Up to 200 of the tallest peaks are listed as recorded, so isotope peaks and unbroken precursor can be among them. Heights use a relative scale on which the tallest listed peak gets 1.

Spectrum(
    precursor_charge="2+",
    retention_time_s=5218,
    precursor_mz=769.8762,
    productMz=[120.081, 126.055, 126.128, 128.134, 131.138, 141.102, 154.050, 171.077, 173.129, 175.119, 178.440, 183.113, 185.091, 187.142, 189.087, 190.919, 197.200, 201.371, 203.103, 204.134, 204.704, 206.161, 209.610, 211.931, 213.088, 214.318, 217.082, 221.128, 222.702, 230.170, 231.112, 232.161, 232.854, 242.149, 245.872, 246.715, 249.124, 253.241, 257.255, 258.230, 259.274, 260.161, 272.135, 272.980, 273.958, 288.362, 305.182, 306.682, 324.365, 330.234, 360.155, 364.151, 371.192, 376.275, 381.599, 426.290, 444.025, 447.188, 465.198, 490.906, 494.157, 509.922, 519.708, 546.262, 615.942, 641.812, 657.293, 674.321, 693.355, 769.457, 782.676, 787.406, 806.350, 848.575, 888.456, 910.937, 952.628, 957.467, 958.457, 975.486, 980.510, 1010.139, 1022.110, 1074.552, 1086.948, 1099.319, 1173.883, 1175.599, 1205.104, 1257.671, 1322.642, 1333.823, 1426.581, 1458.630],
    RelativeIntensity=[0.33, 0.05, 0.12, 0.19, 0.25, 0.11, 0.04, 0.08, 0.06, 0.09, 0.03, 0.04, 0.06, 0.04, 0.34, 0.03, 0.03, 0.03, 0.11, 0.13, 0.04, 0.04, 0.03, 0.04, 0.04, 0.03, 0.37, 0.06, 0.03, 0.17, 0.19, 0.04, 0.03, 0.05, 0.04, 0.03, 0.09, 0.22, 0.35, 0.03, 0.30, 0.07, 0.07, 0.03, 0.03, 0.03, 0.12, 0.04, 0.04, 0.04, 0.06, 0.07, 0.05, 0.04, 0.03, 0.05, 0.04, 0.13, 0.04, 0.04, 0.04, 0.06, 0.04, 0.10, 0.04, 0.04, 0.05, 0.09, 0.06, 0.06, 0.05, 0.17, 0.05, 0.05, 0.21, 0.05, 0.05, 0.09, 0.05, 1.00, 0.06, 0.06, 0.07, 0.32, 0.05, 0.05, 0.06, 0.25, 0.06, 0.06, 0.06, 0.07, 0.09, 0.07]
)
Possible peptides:
#1 SEFTVSTLQEQNR, probability 99%
PTMs: none
Bond coverage: 9 of 12
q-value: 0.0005
Protein match: Coiled-coil domain-containing protein 170 (MGAL_10B083858, A0A8B6BSQ3)
Residues: 225-237
Organism: Mytilus galloprovincialis
Residues whose order the peaks leave open: S1-E2, E10-N12
Fragment ions:
m/z 120.08: Imm-F
m/z 126.13: reporter ion
m/z 128.13: reporter ion
m/z 131.14: reporter ion
m/z 175.12: y1
m/z 189.09: a2
m/z 217.08: b2
m/z 221.13: internal-FT-CO
m/z 231.11: internal-FT-H2O
m/z 242.15: internal-LQ
m/z 249.12: internal-FT
m/z 272.14: y2-NH3
m/z 364.15: b3
m/z 371.19: internal-LQE
m/z 447.19: b4-H2O
m/z 465.20: b4
m/z 546.26: y4
m/z 657.29: y5-NH3
m/z 674.32: y5
m/z 787.41: y6
m/z 888.46: y7
m/z 957.47: y8-H2O
m/z 958.46: y8-NH3
m/z 975.49: y8
m/z 1074.55: y9
m/z 1175.60: y10

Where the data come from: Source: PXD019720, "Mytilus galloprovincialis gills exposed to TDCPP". Biological source: Mytilus galloprovincialis. Experimental condition: run type: fraction series; material: gills; mixed conditions: control, solvent control (acetone) and TDCPP 10 µg/L at 7 and 28 days; extract: high pH reversed-phase peptide fraction; fraction: fraction 1. Protease used: trypsin. Measured on LTQ Orbitrap Elite.